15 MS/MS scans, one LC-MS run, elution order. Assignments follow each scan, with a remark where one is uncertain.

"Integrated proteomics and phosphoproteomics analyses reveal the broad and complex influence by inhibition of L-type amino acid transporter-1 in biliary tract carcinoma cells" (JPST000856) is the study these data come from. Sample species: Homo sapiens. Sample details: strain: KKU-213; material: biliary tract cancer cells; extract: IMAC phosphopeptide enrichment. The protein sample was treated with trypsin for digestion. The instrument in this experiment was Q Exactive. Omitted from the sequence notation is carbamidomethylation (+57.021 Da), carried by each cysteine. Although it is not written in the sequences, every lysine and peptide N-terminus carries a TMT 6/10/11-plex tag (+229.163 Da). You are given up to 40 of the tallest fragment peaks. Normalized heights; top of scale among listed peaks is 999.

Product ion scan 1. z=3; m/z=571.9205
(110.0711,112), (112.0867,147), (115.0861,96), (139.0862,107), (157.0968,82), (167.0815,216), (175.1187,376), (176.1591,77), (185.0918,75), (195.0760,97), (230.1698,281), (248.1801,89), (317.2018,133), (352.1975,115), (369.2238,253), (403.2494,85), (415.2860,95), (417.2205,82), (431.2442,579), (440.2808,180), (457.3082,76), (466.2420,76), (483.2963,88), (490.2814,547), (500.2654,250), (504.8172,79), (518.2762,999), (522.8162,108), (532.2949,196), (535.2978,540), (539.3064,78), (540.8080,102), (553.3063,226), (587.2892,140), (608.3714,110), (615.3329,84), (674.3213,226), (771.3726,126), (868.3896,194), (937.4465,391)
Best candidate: SNSPPS[Phospho]PSSM[Oxidation]NQR - 55%; SNSPPSPS[Phospho]SM[Oxidation]NQR - 25%; SNSPPSPSS[Phospho]M[Oxidation]NQR - 20%
Localization is not certain.
Protein: Interferon regulatory factor 2-binding protein 2 (IRF2BP2, Q7Z5L9)
Protein's organism: Homo sapiens
Fragment matches under the best match:
immonium R-NH3 112.0867
y1 175.1187
whole tag 230.1698
b1 317.2018
a2 403.2494
y3 417.2205
b2 431.2442
a3 490.2814
b3-H2O 500.2654
b3 518.2762
y5-CH4SO 587.2892
b4 615.3329
y6-CH4SO 674.3213
y7-CH4SO 771.3726

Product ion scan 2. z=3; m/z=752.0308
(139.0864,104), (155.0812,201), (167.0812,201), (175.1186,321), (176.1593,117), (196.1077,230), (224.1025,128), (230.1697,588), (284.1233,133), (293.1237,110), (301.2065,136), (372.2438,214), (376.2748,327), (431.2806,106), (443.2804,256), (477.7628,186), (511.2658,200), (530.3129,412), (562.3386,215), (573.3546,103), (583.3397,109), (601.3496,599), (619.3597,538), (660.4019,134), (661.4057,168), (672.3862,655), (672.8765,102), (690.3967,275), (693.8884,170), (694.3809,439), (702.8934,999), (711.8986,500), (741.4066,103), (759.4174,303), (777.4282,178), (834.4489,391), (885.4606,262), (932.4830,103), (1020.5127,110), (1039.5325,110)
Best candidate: AAASAASGS[Phospho]PGPGEGSAGGEK - 98%
Share of listed intensity explained: 59%
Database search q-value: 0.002
Protein: Transcription intermediary factor 1-beta (TRIM28, Q13263)
Protein's organism: Homo sapiens
Fragment matches:
int. PG 155.0812
whole tag 230.1697
int. PGE 284.1233
b1 301.2065
b2 372.2438
y1 376.2748
b3 443.2804
b4 530.3129
y3 562.3386
a5 573.3546
b5-H2O 583.3397
b5 601.3496
y4 619.3597
b6 672.3862
y5 690.3967
b7-H2O 741.4066
b7 759.4174
y6 777.4282
y7 834.4489
b9-H3PO4 885.4606
y9 1020.5127
b11-H3PO4 1039.5325

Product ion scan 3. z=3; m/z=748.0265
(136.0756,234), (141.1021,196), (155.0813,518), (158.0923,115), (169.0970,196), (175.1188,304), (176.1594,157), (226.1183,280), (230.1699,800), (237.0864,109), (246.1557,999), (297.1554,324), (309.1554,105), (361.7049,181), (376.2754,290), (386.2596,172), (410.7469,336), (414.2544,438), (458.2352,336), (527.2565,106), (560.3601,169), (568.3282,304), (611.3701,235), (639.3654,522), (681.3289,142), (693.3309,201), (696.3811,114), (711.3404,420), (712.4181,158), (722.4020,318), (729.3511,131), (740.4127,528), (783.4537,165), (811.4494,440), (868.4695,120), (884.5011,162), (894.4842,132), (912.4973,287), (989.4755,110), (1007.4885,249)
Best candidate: PSPGATATPGAPAQPSS[Phospho]PDAR - 90%; PSPGATATPGAPAQPS[Phospho]SPDAR - 5%
Localization is not certain.
Share of listed intensity explained: 78%
Protein: Zinc finger and BTB domain-containing protein 7A (ZBTB7A, O95365)
Protein's organism: Homo sapiens
Fragment matches under the best match:
int. AP-CO 141.1021
int. PG 155.0813
y1-NH3 158.0923
int. AP 169.0970
y1 175.1188
int. QP 226.1183
whole tag 230.1699
y2 246.1557
int. PAQ 297.1554
a2 386.2596
b2 414.2544
y4 458.2352
y5-H3PO4 527.2565
b4 568.3282
a5 611.3701
b5 639.3654
y7-H3PO4 711.3404
a6 712.4181
b6-H2O 722.4020
b6 740.4127
a7 783.4537
b7 811.4494
a8 884.5011
b8-H2O 894.4842
b8 912.4973
y10-H3PO4 1007.4885

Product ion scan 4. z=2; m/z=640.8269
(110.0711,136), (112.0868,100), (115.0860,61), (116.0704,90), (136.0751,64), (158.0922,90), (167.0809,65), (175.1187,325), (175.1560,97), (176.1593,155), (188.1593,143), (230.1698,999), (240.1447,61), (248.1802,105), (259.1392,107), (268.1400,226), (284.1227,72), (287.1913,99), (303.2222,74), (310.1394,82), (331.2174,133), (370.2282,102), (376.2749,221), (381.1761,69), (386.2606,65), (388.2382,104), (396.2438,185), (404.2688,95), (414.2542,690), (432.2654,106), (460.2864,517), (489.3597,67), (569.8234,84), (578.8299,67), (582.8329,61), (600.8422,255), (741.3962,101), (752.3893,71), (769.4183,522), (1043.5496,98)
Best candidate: TT[Phospho]PPDALTR - 99%
Share of listed intensity explained: 57%
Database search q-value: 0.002
Protein: Serine/threonine-protein kinase PAK 1 (PAK1, Q13153)
Protein's organism: Homo sapiens
Fragment matches:
immonium R-NH3 112.0868
y1-NH3 158.0922
y1 175.1187
whole tag 230.1698
y2-NH3 259.1392
int. PDA 284.1227
a1 303.2222
int. PPD 310.1394
b1 331.2174
int. PPDA 381.1761
b2-H3PO4 414.2542
y4 460.2864
y7-NH3 752.3893
y7 769.4183

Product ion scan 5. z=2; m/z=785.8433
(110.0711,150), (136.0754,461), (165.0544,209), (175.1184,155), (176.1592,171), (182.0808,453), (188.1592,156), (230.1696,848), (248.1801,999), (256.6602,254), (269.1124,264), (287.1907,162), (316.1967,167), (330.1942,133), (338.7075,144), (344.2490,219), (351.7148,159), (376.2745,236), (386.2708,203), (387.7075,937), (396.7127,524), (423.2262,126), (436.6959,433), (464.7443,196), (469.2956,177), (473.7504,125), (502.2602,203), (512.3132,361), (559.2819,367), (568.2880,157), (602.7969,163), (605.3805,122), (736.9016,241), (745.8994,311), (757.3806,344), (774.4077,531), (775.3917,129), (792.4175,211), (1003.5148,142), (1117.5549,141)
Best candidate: RGS[Phospho]FDATGNSSY - 85%
Share of listed intensity explained: 38%
Protein: Desmoplakin (DSP, P15924)
Protein's organism: Homo sapiens
Fragment matches:
immonium Y 136.0754
y1 182.0808
whole tag 230.1696
y2 269.1124
b1 386.2708
b6-H3PO4 2+ 423.2262
b7-H3PO4 2+ 473.7504
b8-H3PO4 2+ 502.2602
b3-H3PO4 512.3132
b9-H3PO4 2+ 559.2819
b10-H3PO4 2+ 602.7969
b5-H3PO4 774.4077
b8-H3PO4 1003.5148
b9-H3PO4 1117.5549

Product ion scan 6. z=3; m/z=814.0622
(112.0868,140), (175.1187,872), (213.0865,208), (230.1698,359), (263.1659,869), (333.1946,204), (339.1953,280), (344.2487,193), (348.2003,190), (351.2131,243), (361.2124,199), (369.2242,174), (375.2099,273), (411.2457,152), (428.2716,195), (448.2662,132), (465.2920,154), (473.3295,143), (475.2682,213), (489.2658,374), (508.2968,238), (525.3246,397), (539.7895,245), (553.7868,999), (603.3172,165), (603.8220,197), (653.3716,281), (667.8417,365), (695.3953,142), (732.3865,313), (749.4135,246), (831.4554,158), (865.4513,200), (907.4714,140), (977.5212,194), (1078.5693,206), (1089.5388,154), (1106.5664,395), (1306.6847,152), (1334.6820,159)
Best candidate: RSFEVEEVET[Phospho]PNSTPPRR selected as M+1 - 45%; RSFEVEEVETPNST[Phospho]PPRR selected as M+1 - 40%
Localization is not certain.
Protein: Septin-9 (SEPTIN9, Q9UHD8)
Protein's organism: Homo sapiens
Fragment matches under the best match:
immonium R-NH3 112.0868
y1 175.1187
whole tag 230.1698
y4 2+ 263.1659
y6-H2O 2+ 348.2003
int. PPR 351.2131
b4 2+ 375.2099
y3-NH3 411.2457
y3 428.2716
b6 2+ 489.2658
y4-NH3 508.2968
y4 525.3246
b7 2+ 553.7868
b8 2+ 603.3172
b8 2+ iso1 603.8220
b9 2+ 667.8417
y6-H2O 695.3953
b4-NH3 732.3865
b4 749.4135
b5-NH3 831.4554
y8-NH3 907.4714
b6 977.5212
a7 1078.5693
b7-NH3 1089.5388
b7 1106.5664
a9 1306.6847
b9 1334.6820

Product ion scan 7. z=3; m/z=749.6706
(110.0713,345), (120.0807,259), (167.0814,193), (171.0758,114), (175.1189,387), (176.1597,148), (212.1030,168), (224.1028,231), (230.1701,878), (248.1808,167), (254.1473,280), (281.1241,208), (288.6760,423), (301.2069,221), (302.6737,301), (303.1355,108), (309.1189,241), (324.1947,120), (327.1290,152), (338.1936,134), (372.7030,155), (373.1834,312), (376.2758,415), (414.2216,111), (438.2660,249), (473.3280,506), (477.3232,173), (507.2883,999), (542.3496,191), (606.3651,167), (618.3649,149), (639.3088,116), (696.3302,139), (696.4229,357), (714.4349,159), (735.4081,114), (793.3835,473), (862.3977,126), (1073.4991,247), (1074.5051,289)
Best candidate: AHS[Phospho]PASTLPNS[Phospho]PGSTFER selected as M+2 - 98%
Share of listed intensity explained: 54%
Protein: Collagen alpha-1(XVII) chain (COL17A1, Q9UMD9)
Protein's organism: Homo sapiens
Fragment matches:
immonium H 110.0713
immonium F 120.0807
y1 175.1189
int. PN 212.1030
whole tag 230.1701
b3-H3PO4 2+ 254.1473
b1 301.2069
b4-H3PO4 2+ 302.6737
b3 2+ 303.1355
b5-H3PO4 2+ 338.1936
b2 438.2660
b3-H3PO4 507.2883
y5 639.3088
y6 696.3302
y7 793.3835
y8-H3PO4 862.3977
y10-H3PO4 1073.4991
y10-H3PO4 iso1 1074.5051

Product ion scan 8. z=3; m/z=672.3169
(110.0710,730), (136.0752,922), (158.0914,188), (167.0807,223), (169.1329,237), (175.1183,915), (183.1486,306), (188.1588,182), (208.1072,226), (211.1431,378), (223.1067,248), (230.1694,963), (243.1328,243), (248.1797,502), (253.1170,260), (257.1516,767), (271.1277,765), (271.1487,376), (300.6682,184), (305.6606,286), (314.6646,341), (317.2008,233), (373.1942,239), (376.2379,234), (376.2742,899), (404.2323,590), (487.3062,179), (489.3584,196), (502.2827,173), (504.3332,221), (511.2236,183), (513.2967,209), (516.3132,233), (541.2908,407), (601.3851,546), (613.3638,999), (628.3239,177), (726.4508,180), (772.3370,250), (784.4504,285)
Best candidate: SSHSYDDS[Phospho]TLPLIDR - 65%; SSHSYDDST[Phospho]LPLIDR - 30%
Localization is not certain.
Protein: Catenin delta-1 (CTNND1, O60716)
Protein's organism: Homo sapiens
Fragment matches under the best match:
immonium H 110.0710
immonium Y 136.0752
y1-NH3 158.0914
y1 175.1183
int. LP-CO 183.1486
int. LP 211.1431
whole tag 230.1694
b3 2+ 271.1487
b4-H2O 2+ 305.6606
b4 2+ 314.6646
b1 317.2008
a2 376.2379
b2 404.2323
b7 2+ 511.2236
a3 513.2967
y4 516.3132
b3 541.2908
y5 613.3638
b4 628.3239
y6 726.4508

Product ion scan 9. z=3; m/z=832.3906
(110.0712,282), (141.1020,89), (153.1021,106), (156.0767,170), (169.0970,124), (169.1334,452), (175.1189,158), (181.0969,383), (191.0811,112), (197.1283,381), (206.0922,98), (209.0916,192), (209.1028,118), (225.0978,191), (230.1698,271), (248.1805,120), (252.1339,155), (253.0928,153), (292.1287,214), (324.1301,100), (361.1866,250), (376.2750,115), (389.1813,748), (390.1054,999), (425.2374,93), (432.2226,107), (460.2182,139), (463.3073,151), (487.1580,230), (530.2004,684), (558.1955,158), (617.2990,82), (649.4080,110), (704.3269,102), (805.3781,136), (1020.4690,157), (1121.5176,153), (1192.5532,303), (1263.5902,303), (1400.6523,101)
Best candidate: no reliable match

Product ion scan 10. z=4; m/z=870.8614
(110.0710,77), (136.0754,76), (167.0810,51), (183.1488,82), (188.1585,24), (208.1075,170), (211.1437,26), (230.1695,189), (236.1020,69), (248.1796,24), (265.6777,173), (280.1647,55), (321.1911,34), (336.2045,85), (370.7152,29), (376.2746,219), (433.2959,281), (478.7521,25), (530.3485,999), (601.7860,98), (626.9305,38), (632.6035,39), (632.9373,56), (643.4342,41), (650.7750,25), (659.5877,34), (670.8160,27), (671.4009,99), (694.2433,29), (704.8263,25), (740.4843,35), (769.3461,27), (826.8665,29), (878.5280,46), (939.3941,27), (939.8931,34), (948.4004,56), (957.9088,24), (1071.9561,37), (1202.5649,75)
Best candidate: unknown

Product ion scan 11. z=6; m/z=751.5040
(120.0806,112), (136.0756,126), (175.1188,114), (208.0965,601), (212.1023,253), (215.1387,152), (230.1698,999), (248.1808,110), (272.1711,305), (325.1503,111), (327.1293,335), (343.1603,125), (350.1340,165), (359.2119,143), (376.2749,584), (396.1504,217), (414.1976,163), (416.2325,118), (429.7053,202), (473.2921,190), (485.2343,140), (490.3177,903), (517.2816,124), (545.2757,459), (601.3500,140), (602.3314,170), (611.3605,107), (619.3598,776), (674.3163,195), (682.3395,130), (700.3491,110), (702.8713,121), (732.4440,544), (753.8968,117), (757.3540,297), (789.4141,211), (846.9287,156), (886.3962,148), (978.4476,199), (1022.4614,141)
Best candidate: EGEET[Phospho]EGSEEDDKENDKTEEMPNDS[Phospho]VLENK selected as M+1 - 25%; EGEETEGS[Phospho]EEDDKENDKTEEMPNDS[Phospho]VLENK selected as M+1 - 20%; EGEET[Phospho]EGS[Phospho]EEDDKENDKTEEMPNDSVLENK selected as M+1 - 15%; EGEET[Phospho]EGSEEDDKENDKT[Phospho]EEMPNDSVLENK selected as M+1 - 10%
Localization is not certain.
Fragment matches under the best match:
int. PN 212.1023
whole tag 230.1698
int. PND 327.1293
b1 359.2119
y1 376.2749
b2 416.2325
y2-NH3 473.2921
y2 490.3177
a3 517.2816
b3 545.2757
y3-H2O 601.3500
y3-NH3 602.3314
y3 619.3598
b4 674.3163
y4 732.4440
b5-H3PO4 757.3540
b6-H3PO4 886.3962

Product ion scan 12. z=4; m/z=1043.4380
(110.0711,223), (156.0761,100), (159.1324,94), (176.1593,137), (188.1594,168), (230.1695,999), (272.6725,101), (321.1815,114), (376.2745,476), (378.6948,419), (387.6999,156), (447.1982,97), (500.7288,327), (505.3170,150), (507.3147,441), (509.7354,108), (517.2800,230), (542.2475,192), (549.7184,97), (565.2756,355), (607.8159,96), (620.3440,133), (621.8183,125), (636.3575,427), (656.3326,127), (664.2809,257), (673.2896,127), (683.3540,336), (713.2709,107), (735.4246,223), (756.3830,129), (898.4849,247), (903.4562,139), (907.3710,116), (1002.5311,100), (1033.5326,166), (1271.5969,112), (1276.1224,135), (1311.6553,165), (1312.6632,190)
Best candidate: GRES[Phospho]DEDT[Phospho]EDAS[Phospho]ETDLAKHDEEDYVEMK - 35%; GRES[Phospho]DEDTEDAS[Phospho]ET[Phospho]DLAKHDEEDYVEMK - 30%; GRES[Phospho]DEDT[Phospho]EDASET[Phospho]DLAKHDEEDYVEMK - 25%
Localization is not certain.
Protein: Sin3 histone deacetylase corepressor complex component SDS3 (SUDS3, Q9H7L9)
Protein's organism: Homo sapiens
Fragment matches under the best match:
immonium H 110.0711
whole tag 230.1695
b4-H3PO4 2+ 321.1815
y1 376.2745
b5-H3PO4 2+ 378.6948
b7-H3PO4 2+ 500.7288
y2 507.3147
b7 2+ 549.7184
y3 636.3575
b10-H3PO4 2+ 713.2709
y4 735.4246
b5-H3PO4 756.3830
y5 898.4849
y8 1271.5969

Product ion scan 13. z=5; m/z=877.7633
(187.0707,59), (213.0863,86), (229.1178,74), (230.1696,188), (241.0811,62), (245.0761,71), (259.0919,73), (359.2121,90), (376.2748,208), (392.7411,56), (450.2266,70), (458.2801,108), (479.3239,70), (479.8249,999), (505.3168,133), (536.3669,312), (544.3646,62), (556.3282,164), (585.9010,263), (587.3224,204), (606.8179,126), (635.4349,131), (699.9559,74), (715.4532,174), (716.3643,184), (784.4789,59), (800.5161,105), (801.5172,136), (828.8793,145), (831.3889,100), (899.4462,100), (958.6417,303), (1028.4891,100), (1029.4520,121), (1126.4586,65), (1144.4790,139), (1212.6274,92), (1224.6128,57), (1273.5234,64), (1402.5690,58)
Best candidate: EVEEDS[Phospho]EDEEM[Oxidation]S[Phospho]EDEEDDS[Phospho]SGEEVVIPQKK - 35%; EVEEDS[Phospho]EDEEM[Oxidation]S[Phospho]EDEEDDSS[Phospho]GEEVVIPQKK - 35%; EVEEDS[Phospho]EDEEM[Oxidation]SEDEEDDS[Phospho]S[Phospho]GEEVVIPQKK - 25%
Localization is not certain.
Protein: Nucleolin (NCL, P19338)
Protein's organism: Homo sapiens
Fragment matches under the best match:
int. GE 187.0707
int. VE 229.1178
whole tag 230.1696
int. EE-H2O 241.0811
int. ED 245.0761
int. EE 259.0919
b1 359.2121
y1 376.2748
b2 458.2801
y4 2+ 479.8249
y5 2+ 536.3669
y6 2+ 585.9010
b3 587.3224
y7 2+ 635.4349
y8 2+ 699.9559
b4 716.3643
y10-NH3 2+ 784.4789
b5 831.3889
y4 958.6417
b7-H3PO4 1029.4520
b8-H3PO4 1144.4790
b9-H3PO4 1273.5234
b10-H3PO4 1402.5690

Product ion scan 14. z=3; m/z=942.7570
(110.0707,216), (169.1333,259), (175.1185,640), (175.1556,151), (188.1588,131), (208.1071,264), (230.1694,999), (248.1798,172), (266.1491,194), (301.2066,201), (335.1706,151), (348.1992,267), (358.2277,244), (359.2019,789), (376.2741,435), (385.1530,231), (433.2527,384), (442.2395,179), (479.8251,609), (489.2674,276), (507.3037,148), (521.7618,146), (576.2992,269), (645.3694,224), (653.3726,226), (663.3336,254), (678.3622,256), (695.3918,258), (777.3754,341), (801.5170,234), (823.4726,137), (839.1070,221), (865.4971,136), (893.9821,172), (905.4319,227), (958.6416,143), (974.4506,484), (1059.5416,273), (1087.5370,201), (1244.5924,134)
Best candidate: AGMSSNQS[Phospho]ISS[Phospho]PVLDAVPRT[Phospho]PSR - 50%; AGMSSNQSIS[Phospho]S[Phospho]PVLDAVPRT[Phospho]PSR - 35%; AGMSSNQS[Phospho]IS[Phospho]SPVLDAVPRT[Phospho]PSR - 10%
Localization is not certain.
Protein: Serine/arginine repetitive matrix protein 2 (SRRM2, Q9UQ35)
Protein's organism: Homo sapiens
Fragment matches under the best match:
y1 175.1185
whole tag 230.1694
b1 301.2066
y6-H3PO4 2+ 348.1992
b2 358.2277
y3 359.2019
y8-H3PO4 2+ 433.2527
y4-H3PO4 442.2395
b3 489.2674
b4 576.2992
y12-H3PO4 2+ 645.3694
b5 663.3336
y6-H3PO4 695.3918
b6 777.3754
y8-H3PO4 865.4971
b7 905.4319
b8-H3PO4 974.4506
b9-H3PO4 1087.5370

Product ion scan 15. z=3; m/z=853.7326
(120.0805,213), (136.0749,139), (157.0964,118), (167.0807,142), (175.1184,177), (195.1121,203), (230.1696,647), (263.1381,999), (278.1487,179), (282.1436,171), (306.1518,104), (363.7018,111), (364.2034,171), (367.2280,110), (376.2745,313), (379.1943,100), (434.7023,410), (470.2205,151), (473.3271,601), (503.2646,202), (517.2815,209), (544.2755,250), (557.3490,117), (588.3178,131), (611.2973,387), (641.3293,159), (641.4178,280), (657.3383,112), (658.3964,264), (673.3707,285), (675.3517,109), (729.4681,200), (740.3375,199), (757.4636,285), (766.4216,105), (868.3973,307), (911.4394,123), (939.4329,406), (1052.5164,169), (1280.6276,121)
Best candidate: HEDEQALLDQNSQT[Phospho]PPPSPF - 75%; HEDEQALLDQNS[Phospho]QTPPPSPF - 20%
Localization is not certain.
Protein: E3 ubiquitin-protein ligase MYCBP2 (MYCBP2, O75592)
Protein's organism: Homo sapiens
Fragment matches under the best match:
immonium F 120.0805
int. PP 195.1121
whole tag 230.1696
y2 263.1381
int. PPS 282.1436
b3 2+ 306.1518
b1 367.2280
int. PPPS 379.1943
b5 2+ 434.7023
b6 2+ 470.2205
y5 544.2755
b3 611.2973
y6 641.3293
b4 740.3375
b5 868.3973
a6 911.4394
b6 939.4329
b7 1052.5164
b9 1280.6276